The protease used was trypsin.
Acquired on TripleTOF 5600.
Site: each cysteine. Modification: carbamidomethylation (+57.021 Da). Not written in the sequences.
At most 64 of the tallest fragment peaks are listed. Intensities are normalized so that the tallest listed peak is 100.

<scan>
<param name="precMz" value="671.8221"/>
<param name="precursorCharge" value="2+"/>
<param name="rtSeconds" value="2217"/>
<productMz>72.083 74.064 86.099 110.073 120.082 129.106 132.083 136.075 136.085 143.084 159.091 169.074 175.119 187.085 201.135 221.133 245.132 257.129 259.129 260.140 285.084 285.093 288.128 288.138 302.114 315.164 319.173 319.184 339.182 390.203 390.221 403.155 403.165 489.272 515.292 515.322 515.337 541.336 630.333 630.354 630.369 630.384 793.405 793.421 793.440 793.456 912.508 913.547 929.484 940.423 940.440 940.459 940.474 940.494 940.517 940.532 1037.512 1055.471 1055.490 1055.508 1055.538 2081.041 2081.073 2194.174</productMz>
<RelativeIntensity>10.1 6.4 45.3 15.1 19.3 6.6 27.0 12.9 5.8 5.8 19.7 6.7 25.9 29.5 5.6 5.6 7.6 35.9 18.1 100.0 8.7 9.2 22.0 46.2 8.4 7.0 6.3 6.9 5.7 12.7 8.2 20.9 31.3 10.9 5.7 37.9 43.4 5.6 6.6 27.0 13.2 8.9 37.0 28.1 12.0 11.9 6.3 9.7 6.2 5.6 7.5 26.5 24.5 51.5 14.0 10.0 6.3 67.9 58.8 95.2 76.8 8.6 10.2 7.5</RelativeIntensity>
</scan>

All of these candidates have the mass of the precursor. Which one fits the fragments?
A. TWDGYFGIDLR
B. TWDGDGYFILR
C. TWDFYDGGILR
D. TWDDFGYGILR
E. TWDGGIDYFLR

It is C, TWDFYDGGILR. Count the b and y ions that match: 6 for A, 5 for B, 8 for C, 5 for D and 5 for E.

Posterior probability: 99%
Interpreted peaks: 86.099 is L/I immonium, 120.082 is F immonium, 136.075 is Y immonium, 159.091 is W immonium, 175.119 is y(1), 260.140 is a(2), 288.138 is b(2), 302.114 is WD internal, 403.165 is b(3), 515.337 is y(5), 630.354 is y(6), 793.421 is y(7), 940.494 is y(8), 1037.512 is y(9)-H2O, 1055.508 is y(9)